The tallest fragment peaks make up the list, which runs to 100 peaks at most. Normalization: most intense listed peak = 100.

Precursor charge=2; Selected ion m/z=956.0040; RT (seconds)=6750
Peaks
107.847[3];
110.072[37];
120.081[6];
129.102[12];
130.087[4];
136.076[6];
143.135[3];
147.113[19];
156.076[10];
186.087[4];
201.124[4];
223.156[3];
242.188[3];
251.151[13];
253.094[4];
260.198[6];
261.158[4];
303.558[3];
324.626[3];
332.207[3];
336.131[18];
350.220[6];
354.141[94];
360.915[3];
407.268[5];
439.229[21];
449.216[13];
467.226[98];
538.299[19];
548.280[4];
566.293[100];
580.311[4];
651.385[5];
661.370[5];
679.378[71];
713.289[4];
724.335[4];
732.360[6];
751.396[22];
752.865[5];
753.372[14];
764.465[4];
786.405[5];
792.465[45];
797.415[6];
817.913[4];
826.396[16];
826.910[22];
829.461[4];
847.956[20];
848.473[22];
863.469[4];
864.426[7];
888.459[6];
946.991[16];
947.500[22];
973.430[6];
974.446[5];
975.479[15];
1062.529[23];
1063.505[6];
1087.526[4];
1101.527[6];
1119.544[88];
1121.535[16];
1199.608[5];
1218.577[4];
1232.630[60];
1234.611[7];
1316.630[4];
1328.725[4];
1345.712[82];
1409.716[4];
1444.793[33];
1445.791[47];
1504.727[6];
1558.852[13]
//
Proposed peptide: TDHLVLLGSSHSQEFLK
P(correct): 0.99
PTMs: none
Formula: C85H135N23O27
Monoisotopic mass: 1909.9898 Da
Precursor mass error: +1.9 ppm
Bond coverage: 13 of 16
Source protein: Protein transport protein Sec16B (SEC16B, Q96JE7)
Protein's organism: Homo sapiens
Neutral mass: 1909.993 Da
Residues whose order the peaks leave open: T1-D2, S12-E14
Ion assignments:
110.072 → immonium H
120.081 → immonium F
129.102 → y1-H2O
130.087 → y1-NH3
147.113 → y1
223.156 → int. HL-CO
242.188 → y2-H2O
251.151 → int. HL
253.094 → int. DH
260.198 → y2
261.158 → int. FL
336.131 → b3-H2O
350.220 → int. HLV
354.141 → b3
407.268 → y3
439.229 → a4
449.216 → b4-H2O
467.226 → b4
538.299 → a5
548.280 → b5-H2O
566.293 → b5
651.385 → a6
661.370 → b6-H2O
679.378 → b6
751.396 → y6
752.865 → b14++
764.465 → a7
792.465 → b7
826.396 → b15++
847.956 → y15++
888.459 → y7
946.991 → precursor-H2O++
947.500 → precursor-NH3++
975.479 → y8
1062.529 → y9
1101.527 → y10-H2O
1119.544 → y10
1232.630 → y11
1345.712 → y12
1444.793 → y13
1445.791 → y13 isotope
1504.727 → b14

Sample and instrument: Sample species: Homo sapiens. Sample details: method: Q Exactive, LC-MS/MS. Proteins were digested with trypsin. Fragmented using HCD.